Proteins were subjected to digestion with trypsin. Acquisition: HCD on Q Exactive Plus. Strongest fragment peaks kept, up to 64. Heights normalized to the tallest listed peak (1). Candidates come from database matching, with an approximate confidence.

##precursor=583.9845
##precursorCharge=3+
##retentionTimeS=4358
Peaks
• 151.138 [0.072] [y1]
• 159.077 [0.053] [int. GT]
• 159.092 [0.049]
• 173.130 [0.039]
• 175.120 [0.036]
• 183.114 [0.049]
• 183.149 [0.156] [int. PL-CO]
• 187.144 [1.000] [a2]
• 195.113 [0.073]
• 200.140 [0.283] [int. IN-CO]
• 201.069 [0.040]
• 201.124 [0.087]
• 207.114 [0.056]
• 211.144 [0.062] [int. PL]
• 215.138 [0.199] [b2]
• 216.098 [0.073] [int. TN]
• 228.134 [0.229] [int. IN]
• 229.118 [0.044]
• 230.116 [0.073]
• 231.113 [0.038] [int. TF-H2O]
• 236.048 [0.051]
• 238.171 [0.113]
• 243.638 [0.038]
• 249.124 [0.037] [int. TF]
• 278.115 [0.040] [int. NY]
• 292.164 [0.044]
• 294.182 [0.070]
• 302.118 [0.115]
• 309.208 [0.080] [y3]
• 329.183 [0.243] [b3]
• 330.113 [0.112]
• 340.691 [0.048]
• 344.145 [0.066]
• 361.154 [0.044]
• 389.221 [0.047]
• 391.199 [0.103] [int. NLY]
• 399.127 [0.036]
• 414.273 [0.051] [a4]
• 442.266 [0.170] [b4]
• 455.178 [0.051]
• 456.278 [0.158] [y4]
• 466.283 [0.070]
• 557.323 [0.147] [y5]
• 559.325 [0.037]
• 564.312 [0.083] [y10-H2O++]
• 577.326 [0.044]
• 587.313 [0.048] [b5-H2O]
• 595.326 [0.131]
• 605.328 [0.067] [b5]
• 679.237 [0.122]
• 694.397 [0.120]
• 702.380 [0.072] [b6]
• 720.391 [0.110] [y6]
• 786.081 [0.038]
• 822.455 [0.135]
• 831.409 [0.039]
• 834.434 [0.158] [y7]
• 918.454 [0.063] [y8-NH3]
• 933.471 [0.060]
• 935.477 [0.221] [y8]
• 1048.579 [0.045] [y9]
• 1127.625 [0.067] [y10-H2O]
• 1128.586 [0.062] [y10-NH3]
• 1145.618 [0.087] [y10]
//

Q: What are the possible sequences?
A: TINLYPLTNYTFGTK[Label:2H(4)] 0.99

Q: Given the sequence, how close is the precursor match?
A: The expected m/z is 583.9835, making the error +1.7 ppm.

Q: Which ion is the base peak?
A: Ion: a2. m/z: 187.144. Corresponds to the first 2 residues (TI), charge 1+, minus CO.